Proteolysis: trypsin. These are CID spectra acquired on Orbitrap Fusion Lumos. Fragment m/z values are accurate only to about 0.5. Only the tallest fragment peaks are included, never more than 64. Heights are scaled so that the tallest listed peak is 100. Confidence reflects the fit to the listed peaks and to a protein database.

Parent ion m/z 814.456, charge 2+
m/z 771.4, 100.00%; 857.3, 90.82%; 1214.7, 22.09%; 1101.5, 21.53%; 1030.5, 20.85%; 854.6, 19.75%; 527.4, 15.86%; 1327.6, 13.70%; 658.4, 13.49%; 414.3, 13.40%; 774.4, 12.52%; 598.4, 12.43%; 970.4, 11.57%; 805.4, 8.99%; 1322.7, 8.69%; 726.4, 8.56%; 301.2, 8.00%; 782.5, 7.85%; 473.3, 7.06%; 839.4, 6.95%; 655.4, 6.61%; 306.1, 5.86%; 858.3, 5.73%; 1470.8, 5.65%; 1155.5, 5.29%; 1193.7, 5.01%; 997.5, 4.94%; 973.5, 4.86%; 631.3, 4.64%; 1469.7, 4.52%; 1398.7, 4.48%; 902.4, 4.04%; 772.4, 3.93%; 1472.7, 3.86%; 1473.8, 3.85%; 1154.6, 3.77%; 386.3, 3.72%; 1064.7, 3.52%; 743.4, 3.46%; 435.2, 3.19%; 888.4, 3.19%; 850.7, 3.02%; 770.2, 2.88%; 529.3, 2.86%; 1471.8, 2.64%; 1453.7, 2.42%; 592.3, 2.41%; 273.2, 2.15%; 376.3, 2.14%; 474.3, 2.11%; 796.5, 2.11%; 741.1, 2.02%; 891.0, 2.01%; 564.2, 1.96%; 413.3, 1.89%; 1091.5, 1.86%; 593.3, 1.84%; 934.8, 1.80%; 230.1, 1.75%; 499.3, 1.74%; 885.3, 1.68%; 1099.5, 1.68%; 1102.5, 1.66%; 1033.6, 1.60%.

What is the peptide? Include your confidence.
(+229.16)-AILAGAQPIEEMR - 99%

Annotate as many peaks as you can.
1214.7 (y11), 1101.5 (y10), 1030.5 (y9), 854.6 (b7), 527.4 (b3), 1327.6 (y12), 414.3 (b2), 774.4 (y6), 598.4 (b4), 805.4 (prec-H2O 2+), 1322.7 (b11), 726.4 (b6), 301.2 (b1), 655.4 (b5), 306.1 (y2), 1193.7 (b10), 973.5 (y8), 902.4 (y7), 386.3 (a2), 1064.7 (b9), 435.2 (y3), 1453.7 (b12), 273.2 (a1), 564.2 (y4), 499.3 (a3), 885.3 (y7-NH3), 1102.5 (y10 13C)

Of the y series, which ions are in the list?
y2, y3, y4, y6, y7, y8, y9, y10, y11 and y12.

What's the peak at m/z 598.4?
m/z 598.4 is due to b4, that is, the first 4 residues (AILA), charge 1+.